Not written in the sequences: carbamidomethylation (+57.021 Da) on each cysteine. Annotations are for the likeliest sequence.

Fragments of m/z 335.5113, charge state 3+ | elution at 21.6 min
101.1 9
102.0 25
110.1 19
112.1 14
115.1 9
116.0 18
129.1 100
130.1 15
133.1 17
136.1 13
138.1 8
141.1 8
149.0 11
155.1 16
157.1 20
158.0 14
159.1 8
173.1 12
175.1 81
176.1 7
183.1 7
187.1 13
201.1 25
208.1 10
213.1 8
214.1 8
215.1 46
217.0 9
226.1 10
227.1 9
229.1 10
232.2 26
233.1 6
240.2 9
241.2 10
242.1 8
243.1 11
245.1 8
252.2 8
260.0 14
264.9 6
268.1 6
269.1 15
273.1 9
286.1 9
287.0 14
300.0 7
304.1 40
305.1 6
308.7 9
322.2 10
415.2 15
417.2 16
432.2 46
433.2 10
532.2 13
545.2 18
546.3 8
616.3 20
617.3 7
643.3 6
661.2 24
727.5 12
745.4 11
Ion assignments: a1 at 133.1 | y1-H2O at 157.1 | y1 at 175.1 | a2 at 232.2 | b2 at 260.0 | y4^2 at 273.1 | y2-H2O at 286.1 | b5^2 or y2-NH3 at 287.0 | y2 at 304.1 | y5^2 at 308.7 | y3-NH3 at 415.2 | y3 at 432.2 | y3 isotope at 433.2 | y4 at 545.2 | y4 isotope at 546.3 | y5 at 616.3 | y5 isotope at 617.3 | y6 at 745.4
Putative peptide: CVEALKER
Certainty: 0.99
Competing matches: none found
Share of listed intensity explained: 37%; Cleavages seen: 6 of 7; Neutral mass: 1003.512 Da; Residues whose order the peaks leave open: C1-V2

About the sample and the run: Organism(s): Escherichia coli. Sample conditions: material: cells. Proteins were proteolysed with trypsin. The mass spectrometer was Orbitrap Fusion Lumos. MS2 resolution: low (0.5 m/z tolerance).